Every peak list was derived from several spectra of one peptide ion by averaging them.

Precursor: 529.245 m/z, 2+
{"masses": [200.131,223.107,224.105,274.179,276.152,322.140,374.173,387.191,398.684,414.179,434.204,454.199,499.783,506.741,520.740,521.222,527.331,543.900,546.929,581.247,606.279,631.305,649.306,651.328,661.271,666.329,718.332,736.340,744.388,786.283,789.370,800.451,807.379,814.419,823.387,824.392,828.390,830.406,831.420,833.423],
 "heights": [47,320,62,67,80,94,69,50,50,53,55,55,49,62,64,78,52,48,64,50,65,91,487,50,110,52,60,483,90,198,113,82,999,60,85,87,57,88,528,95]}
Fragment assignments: 276.15 [y2 +EK] | 649.31 [y5 +PEF] | 736.34 [y6 +S] | 807.38 [y7 +A] | 322.14 [b3 +SYA] | 631.31 [y5-H2O] | 718.33 [y6-H2O] | 789.37 [y7-H2O] | 223.11 [a2] | 374.17 [internal PEF]
What it could be:
- SYASPEFEK [99%]
Modifications: none | Calculated mass: 1056.4764 Da

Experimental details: Sample organism: Zea mays. Fragment ions were generated by CID.